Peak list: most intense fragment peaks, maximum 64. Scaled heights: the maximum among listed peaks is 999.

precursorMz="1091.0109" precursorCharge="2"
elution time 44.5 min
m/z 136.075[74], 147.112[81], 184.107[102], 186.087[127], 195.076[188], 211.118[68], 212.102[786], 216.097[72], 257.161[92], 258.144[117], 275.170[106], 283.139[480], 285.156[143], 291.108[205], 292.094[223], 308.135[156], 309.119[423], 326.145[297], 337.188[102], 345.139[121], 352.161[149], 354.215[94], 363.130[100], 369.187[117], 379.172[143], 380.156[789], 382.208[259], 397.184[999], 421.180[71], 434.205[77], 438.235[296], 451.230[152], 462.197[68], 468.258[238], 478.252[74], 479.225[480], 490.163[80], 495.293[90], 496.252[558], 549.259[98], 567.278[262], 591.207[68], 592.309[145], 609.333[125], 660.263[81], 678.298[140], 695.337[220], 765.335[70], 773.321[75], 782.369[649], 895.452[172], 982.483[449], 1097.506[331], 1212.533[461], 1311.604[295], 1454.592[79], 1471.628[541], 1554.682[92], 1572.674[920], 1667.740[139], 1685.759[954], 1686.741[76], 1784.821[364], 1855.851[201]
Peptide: NPNAVLTC[Carbamidomethyl]VDDSLSQEYQK
Certainty: very high, 99%
Next best: none found
Chemical formula: C91H145N25O35S; Calculated mass: 2180.0056 Da; Bonds covered: 17 of 18; Protein: Ras GTPase-activating-like protein IQGAP2 (Iqgap2, Q3UQ44); Residues: 239-257
Explained peaks: [(136.075, "imm Y"), (147.112, "y1"), (184.107, "a2"), (186.087, "int. NA"), (195.076, "b2-NH3"), (212.102, "b2"), (216.097, "int. SQ"), (257.161, "y2-H2O"), (258.144, "y2-NH3"), (275.170, "y2"), (283.139, "int. PNA"), (285.156, "int. NAV"), (308.135, "b3-H2O"), (309.119, "b3-NH3"), (326.145, "b3"), (345.139, "int. SQE"), (369.187, "a4"), (379.172, "b4-H2O"), (380.156, "b4-NH3"), (382.208, "int. PNAV"), (397.184, "b4"), (438.235, "y3"), (468.258, "a5"), (479.225, "b5-NH3"), (490.163, "int. C[Carbamidomethyl]VDD"), (495.293, "int. PNAVL"), (496.252, "b5"), (549.259, "y9^2+"), (567.278, "y4"), (592.309, "b6-NH3"), (609.333, "b6"), (678.298, "y5-NH3"), (695.337, "y5"), (765.335, "y6-NH3"), (782.369, "y6"), (895.452, "y7"), (982.483, "y8"), (1097.506, "y9"), (1212.533, "y10"), (1311.604, "y11"), (1454.592, "y12-NH3"), (1471.628, "y12"), (1554.682, "y13-H2O"), (1572.674, "y13"), (1667.740, "y14-H2O"), (1685.759, "y14"), (1784.821, "y15"), (1855.851, "y16")]

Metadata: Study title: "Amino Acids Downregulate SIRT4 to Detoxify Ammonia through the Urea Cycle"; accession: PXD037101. Material from Mus musculus was analysed. The sample: material: liver; extract: carbamyl-lysine peptide immunoenrichment. Protease: trypsin. Instrument: Orbitrap Fusion Lumos (fragmentation by HCD).